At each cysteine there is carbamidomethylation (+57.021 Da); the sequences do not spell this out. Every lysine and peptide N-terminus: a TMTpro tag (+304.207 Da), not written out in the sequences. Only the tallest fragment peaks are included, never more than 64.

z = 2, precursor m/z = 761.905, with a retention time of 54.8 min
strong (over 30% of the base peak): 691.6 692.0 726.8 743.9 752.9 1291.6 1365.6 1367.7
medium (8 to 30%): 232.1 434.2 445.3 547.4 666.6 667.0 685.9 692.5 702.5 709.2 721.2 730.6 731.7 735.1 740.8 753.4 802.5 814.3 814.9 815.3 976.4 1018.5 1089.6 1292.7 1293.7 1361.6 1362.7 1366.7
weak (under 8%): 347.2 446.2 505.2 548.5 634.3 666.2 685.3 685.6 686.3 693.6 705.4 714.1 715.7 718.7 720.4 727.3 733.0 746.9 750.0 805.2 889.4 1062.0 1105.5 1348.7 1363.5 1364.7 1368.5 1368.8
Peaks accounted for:
mz,ion
232.1,y2 +GR
347.2,y3 +D
505.2,y5 +SA
705.4,y7 +SL
802.5,y8 +P
889.4,y9 +S
445.3,y9++
976.4,y10 +S
1089.6,y11 +L
434.2,b1 +E
547.4,b2 +L
634.3,b3 +S
1018.5,b7
1105.5,b8 +S
1291.6,b10 +AD
1348.7,b11 +G
752.9,precursor-H2O++
548.5,b2 isotope
1292.7,b10 isotope
First choice: ELSSPSLSADGR
Estimated confidence: 0.99
PTMs: only the fixed ones
Calculated mass: 1521.7959 Da
Matched intensity: 27%
Bonds covered: 10 of 11
Observed mass: 1521.795 Da
Order not shown by the fragments: S6-L7

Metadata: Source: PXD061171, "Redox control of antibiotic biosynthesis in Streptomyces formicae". Organism of origin: Streptomyces formicae. The sample: material: whole-cell biomass; medium: SFM agar; time: 5 days growth. Digestion of the proteins employed trypsin. Acquired on Orbitrap Eclipse with CID. MS2 resolution: low (0.5 m/z tolerance).